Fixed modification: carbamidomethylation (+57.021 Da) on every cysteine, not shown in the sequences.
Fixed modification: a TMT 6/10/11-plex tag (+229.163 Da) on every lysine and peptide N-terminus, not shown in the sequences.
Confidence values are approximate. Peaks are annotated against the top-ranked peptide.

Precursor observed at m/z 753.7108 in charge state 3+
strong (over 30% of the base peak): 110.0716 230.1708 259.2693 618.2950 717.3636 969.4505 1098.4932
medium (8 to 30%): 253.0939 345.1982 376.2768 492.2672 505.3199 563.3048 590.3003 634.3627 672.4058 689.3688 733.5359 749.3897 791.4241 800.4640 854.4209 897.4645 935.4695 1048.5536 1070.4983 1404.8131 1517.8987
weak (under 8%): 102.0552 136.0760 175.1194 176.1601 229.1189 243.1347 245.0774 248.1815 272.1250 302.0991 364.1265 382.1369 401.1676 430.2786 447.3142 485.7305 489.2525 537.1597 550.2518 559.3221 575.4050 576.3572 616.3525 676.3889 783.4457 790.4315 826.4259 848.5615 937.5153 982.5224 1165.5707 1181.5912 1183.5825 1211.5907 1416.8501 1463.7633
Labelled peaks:
376.2768 → y1
505.3199 → y2
634.3627 → y3
749.3897 → y4
935.4695 → y5
1048.5536 → y6
345.1982 → b1
489.2525 → b3
618.2950 → b4
717.3636 → b5
854.4209 → b6
969.4505 → b7
1098.4932 → b8
616.3525 → y3-18
590.3003 → a4
689.3688 → a5
826.4259 → a6
1070.4983 → a8
229.1189 → int(EV)
243.1347 → int(EI)
245.0774 → int(DE)
253.0939 → int(HD)
364.1265 → int(HDE-18)
382.1369 → int(HDE)
102.0552 → immonium E
110.0716 → immonium H
230.1708 → intact tag
Matches:
1) N[Deamidated]GSEVHDEIIWDEEK	0.99
Chemical formula: C93[13C]8H153N21[15N]2O35; Error: -0.1 ppm; Share of listed intensity explained: 64%; Cleavages seen: 13 of 14; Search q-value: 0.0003; Protein's organism: Bacillus subtilis; Order taken from the database: G2-S3

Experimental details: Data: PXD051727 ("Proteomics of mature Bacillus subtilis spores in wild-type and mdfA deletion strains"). In terms of species, the sample is from Bacillus subtilis PY79. Proteolysis: trypsin. Instrument | Orbitrap Fusion.